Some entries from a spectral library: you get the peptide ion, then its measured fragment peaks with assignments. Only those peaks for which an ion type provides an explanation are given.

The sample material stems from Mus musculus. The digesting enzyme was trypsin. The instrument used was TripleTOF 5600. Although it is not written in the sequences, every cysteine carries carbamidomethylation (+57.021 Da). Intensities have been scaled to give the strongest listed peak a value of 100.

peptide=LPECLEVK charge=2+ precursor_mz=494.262
(102.054 7%) (imm(E))
(129.102 10%) (y1-H2O)
(130.087 8%) (y1-NH3)
(246.183 16%) (y2)
(357.209 5%) (y3-H2O)
(385.154 13%) (internal ECL-H2O)
(387.130 17%) (internal PEC)
(403.163 24%) (internal ECL)
(472.225 6%) (a4)
(488.309 6%) (y4)
(500.212 5%) (b4)
(613.299 5%) (b5)
(648.338 29%) (y5)
(742.344 7%) (b6)
(759.377 7%) (y6-H2O)
(777.377 41%) (y6)
(874.441 78%) (y7)
(987.515 100%) (p)
Confidence in the match: secure, 99%

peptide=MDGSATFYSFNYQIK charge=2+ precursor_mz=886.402
(247.072 10%) (b2)
(304.099 12%) (b3)
(331.124 12%) (internal DGSA)
(373.110 9%) (b4-H2O)
(388.254 10%) (y3)
(444.156 9%) (b5-H2O)
(462.162 13%) (b5)
(512.217 9%) (internal YSFN)
(545.194 16%) (b6-H2O)
(563.219 18%) (b6)
(665.371 15%) (y5)
(710.277 15%) (b7)
(812.425 21%) (y6)
(873.357 15%) (b8)
(877.384 18%) (p-H2O²⁺)
(877.899 32%) (p-NH3²⁺)
(899.473 41%) (y7)
(1062.535 27%) (y8)
(1209.587 21%) (y9)
(1310.637 100%) (y10)
(1364.656 9%) (y11-NH3)
(1381.689 48%) (y11)
(1468.725 12%) (y12)
(1512.607 9%) (b13)
(1525.729 10%) (y13)
Confidence in the match: secure, 99%